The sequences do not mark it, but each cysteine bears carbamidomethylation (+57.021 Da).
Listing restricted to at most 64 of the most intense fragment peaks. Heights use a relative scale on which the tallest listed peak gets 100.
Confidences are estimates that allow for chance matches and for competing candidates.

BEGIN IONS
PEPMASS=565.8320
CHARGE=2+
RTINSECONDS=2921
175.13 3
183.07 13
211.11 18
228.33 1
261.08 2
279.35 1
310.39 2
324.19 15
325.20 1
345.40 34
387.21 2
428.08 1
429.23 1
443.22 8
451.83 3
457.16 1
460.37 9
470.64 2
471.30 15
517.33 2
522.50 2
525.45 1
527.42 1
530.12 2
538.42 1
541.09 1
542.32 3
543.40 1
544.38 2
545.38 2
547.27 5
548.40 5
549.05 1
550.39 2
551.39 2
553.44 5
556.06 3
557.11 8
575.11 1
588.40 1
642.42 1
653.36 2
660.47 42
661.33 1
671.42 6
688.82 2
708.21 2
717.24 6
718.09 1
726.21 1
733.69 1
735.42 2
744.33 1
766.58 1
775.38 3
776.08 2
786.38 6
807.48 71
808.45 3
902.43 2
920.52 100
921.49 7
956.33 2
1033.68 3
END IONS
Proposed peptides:
- PILFVTDGLR (near certain)
Mods: none; Formula: C53H87N13O14; Theoretical neutral mass: 1129.6495 Da; Matched intensity: 79%; Observed mass: 1129.649 Da
Assignments: 175.13 [y1] | 183.07 [a2] | 211.11 [b2] | 324.19 [b3] | 345.40 [y3] | 451.83 [y8-H2O++] | 460.37 [y4] | 471.30 [b4] | 517.33 [y9++] | 542.32 [a5] | 653.36 [b6-H2O] | 660.47 [y6] | 661.33 [y6 13C] | 671.42 [b6] | 786.38 [b7] | 807.48 [y7] | 808.45 [y7 13C] | 902.43 [y8-H2O] | 920.52 [y8] | 921.49 [y8 13C] | 1033.68 [y9]

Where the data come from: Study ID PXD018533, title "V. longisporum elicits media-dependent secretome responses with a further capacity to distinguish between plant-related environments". The specimen is from Verticillium longisporum. Proteolytic enzyme: trypsin. Run on LTQ Orbitrap Velos, fragmented with CID. Low-resolution MS/MS; allow 0.5 m/z on fragment masses.